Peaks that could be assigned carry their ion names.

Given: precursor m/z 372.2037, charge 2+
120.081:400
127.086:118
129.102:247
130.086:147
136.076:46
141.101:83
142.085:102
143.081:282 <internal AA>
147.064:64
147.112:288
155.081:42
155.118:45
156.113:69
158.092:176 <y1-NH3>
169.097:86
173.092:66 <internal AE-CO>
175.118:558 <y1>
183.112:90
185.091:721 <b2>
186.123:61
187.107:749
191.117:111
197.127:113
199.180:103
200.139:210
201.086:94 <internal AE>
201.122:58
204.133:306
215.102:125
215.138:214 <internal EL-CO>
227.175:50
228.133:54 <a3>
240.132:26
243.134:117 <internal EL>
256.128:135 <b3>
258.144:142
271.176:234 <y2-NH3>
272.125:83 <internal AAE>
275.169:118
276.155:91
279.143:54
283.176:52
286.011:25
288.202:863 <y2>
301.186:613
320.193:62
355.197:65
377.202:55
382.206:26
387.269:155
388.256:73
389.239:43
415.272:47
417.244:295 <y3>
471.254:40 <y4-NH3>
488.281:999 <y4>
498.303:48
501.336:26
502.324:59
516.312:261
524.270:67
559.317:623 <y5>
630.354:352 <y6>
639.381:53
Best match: [+42.0106]-AAAAELR (confidence 0.99)
Elemental formula: C31H54N10O11 | Calculated monoisotopic mass: 742.3974 Da | Precursor error: -6.1 ppm | Explained intensity: 50% | Bond coverage: 6 of 6 | Protein: Eukaryotic translation elongation factor 1 epsilon-1 (Eef1e1, Q9D1M4) | Organism: Mus musculus | Precursor neutral mass: 742.393 Da

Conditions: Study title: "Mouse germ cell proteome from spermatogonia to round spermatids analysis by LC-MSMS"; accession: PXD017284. Sample origin: Mus musculus. The proteins had been digested by trypsin. These are HCD spectra acquired on Q Exactive HF.